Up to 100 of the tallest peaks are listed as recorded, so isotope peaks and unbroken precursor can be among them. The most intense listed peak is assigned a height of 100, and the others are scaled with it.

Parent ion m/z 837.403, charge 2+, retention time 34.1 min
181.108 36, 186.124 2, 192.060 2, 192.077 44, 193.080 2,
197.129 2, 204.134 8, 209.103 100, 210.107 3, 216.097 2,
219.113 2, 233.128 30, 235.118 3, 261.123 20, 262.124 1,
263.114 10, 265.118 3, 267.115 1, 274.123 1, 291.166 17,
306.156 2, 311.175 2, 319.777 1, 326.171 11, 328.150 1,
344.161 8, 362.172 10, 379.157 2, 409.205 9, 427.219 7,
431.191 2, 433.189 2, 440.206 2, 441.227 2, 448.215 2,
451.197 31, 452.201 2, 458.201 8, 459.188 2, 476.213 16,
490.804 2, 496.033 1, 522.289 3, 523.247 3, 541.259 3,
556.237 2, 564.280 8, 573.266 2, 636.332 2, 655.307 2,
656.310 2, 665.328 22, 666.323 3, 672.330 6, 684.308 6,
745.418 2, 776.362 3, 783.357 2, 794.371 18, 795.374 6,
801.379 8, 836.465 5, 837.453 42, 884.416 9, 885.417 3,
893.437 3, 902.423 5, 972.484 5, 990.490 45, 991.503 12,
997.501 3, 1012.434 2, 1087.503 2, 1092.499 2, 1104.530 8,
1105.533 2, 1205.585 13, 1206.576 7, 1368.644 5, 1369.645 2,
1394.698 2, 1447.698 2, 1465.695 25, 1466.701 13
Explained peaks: 181.11 is a2, 186.12 is y2-H2O, 197.13 is internal PV, 204.13 is y2, 209.10 is b2, 210.11 is b2 13C, 216.10 is internal TN, 233.13 is internal PY-CO, 235.12 is internal HP, 261.12 is internal PY, 262.12 is internal PY 13C, 265.12 is internal YT, 274.12 is internal IC(cam), 291.17 is y3, 306.16 is b3, 326.17 is internal PVE, 344.16 is internal PYT-H2O, 362.17 is internal PYT, 427.22 is internal PVET, 433.19 is y4-H2O, 451.20 is y4, 452.20 is y4 13C, 476.21 is internal PYTN, 564.28 is y5, 573.27 is internal PYTNP, 656.31 is a6, 665.33 is y6, 672.33 is internal PYTNPV, 684.31 is b6, 776.36 is y7-H2O, 794.37 is y7, 795.37 is y7 13C, 893.44 is y8, 972.48 is y9-H2O, 990.49 is y9, 1087.50 is y10-NH3, 1092.50 is b10-H2O, 1104.53 is y10, 1105.53 is y10 13C, 1205.59 is y11, 1368.64 is y12, 1369.65 is y12 13C, 1447.70 is y13-H2O, 1465.70 is y13, 1466.70 is y13 13C
What it could be: {"AHPYTNPVETIC(cam)SGK": "99%"}
Formula: C72H112N20O24S
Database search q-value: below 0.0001
Source protein: Dynein heavy chain (LMXM_13_1650, E9API9)

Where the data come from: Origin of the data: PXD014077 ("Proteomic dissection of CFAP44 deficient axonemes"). Sampled organism(s): Leishmania mexicana MHOM/GT/2001/U1103. The proteins were cleaved with trypsin. Acquisition details: instrument Q Exactive, fragmentation HCD.